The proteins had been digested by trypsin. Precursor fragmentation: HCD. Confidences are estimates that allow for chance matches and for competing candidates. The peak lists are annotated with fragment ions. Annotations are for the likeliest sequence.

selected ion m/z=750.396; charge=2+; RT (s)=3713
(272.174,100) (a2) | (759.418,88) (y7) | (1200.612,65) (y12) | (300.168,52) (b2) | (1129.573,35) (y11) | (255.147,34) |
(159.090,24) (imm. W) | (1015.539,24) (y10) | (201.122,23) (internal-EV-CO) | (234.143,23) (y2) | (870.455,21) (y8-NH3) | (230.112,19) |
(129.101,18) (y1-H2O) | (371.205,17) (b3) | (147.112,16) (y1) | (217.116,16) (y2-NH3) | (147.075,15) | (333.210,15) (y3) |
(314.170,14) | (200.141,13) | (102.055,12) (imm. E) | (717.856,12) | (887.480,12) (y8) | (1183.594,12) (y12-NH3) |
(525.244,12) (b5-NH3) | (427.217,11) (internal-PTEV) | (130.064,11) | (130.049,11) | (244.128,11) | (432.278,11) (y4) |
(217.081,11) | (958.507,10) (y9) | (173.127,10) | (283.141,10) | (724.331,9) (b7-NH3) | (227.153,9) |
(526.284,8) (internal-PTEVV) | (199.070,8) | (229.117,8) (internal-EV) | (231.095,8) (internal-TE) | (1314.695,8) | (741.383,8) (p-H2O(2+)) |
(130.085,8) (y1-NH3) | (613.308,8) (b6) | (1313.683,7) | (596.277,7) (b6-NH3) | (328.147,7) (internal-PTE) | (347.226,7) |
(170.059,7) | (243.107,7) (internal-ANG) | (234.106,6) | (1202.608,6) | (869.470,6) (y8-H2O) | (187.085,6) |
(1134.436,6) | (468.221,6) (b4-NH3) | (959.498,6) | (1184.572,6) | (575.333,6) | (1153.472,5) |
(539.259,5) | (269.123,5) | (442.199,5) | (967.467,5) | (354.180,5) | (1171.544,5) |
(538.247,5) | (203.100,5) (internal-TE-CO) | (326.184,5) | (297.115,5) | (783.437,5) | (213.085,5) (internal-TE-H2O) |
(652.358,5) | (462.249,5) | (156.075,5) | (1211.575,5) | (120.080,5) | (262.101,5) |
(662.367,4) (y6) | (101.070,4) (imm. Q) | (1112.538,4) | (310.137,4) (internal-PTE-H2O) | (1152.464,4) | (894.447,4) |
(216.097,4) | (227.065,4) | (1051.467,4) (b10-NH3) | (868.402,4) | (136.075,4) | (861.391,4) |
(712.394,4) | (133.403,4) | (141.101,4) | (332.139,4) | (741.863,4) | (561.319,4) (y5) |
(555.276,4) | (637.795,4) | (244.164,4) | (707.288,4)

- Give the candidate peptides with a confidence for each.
  1. WLANGAQPTEVVSK 99%

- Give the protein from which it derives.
  Small ribosomal subunit protein bS16 (rpsP, A0ABX6J5R7), residues 59 to 72.